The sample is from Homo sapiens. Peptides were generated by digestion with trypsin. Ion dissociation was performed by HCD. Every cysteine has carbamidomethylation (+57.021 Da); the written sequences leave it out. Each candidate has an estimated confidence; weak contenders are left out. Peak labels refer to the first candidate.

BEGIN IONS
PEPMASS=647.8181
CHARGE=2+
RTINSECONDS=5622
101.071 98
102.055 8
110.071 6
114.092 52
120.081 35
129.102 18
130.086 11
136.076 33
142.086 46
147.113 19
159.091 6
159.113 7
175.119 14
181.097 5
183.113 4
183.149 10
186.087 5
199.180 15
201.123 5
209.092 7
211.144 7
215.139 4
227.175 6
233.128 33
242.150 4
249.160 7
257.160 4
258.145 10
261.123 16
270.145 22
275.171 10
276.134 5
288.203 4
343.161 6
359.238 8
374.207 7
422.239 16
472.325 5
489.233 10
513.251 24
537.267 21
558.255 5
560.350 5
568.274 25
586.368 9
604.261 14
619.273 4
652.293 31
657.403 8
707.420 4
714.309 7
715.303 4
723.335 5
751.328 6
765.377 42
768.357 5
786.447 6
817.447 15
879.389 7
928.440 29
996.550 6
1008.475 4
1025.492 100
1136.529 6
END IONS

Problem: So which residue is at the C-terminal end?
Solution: It is lysine (K).

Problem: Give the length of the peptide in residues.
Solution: 10 amino acid residues.

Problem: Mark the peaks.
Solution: 101.071 is imm. Q | 114.092 is a1 | 120.081 is imm. F | 129.102 is y1-18 | 130.086 is y1-17 | 136.076 is imm. Y | 142.086 is b1 | 147.113 is y1 | 233.128 is int(PY-28) | 242.150 is a2 | 257.160 is y2-18 | 258.145 is y2-17 | 261.123 is int(PY) | 270.145 is b2 | 275.171 is y2 | 276.134 is int(FQ) | 374.207 is int(PYL) | 422.239 is y3 | 489.233 is int(PYLD) | 513.251 is y8^2 | 537.267 is y4 | 568.274 is y9-18^2 | 604.261 is int(PYLDD) | 652.293 is y5 | 751.328 is int(PYLDDF) | 765.377 is y6 | 928.440 is y7 | 1008.475 is y8-17 | 1025.492 is y8 | 1136.529 is y9-17

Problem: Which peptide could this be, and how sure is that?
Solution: [Acetyl]-VQPYLDDFQK [almost certain]

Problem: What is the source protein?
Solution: Apolipoprotein A-I (APOA1, P02647), residues 121 to 130.

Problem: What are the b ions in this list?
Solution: b1 and b2.